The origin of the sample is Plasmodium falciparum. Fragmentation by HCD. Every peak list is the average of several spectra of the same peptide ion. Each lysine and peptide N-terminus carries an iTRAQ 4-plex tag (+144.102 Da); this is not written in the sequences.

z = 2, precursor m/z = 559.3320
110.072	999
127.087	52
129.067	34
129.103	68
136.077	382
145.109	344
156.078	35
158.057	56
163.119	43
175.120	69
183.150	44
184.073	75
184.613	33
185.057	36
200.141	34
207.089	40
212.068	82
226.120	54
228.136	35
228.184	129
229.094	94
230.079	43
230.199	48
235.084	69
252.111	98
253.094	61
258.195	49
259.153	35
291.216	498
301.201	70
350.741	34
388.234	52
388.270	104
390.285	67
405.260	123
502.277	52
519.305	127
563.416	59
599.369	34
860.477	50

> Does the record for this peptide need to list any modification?
No.

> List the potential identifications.
INNINNK
Certainty: 99%
Other contenders: none close

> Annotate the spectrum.
  145.109 intact tag
  230.199 a1
  258.195 b1
  291.216 y1
  388.234 y2-NH3
  405.260 y2
  502.277 y3-NH3
  519.305 y3
  599.369 b4
  860.477 y6

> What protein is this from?
Reticulocyte-binding protein homolog 1 (RH1, P86148), residues 2131 to 2137.

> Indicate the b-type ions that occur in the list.
b1 and b4.

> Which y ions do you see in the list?
y1, y2, y3 and y6.

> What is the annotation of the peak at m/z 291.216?
That's y1 at m/z 291.216, in other words the last residue (K), charge 1+.